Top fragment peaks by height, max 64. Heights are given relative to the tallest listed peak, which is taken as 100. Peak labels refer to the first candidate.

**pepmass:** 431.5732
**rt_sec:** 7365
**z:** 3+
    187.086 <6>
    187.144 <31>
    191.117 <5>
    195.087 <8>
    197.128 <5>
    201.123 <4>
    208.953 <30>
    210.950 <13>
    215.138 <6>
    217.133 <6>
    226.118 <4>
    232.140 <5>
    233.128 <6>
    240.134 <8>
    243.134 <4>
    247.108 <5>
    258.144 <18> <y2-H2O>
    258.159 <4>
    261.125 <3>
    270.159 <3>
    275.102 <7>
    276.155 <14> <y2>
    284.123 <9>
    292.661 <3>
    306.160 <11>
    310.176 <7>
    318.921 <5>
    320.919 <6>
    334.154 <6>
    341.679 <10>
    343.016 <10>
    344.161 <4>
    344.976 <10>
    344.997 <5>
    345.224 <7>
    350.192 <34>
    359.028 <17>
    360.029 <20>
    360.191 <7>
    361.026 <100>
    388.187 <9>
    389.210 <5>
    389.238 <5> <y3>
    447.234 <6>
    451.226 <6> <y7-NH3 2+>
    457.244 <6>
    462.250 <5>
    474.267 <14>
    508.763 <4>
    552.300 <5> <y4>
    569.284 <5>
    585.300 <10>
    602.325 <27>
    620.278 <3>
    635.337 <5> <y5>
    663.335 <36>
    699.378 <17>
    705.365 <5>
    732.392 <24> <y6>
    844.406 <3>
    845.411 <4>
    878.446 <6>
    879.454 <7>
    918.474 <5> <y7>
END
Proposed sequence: VKFWPT[Dehydrated]YIEK
Match probability: 0.40

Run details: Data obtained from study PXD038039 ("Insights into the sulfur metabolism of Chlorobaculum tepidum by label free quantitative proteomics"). The material is from Chlorobaculum tepidum TLS. Experimental condition: material: whole cell lysate; time: 40 hours post incubation. Digestion: trypsin. MS2 fragmentation method: HCD.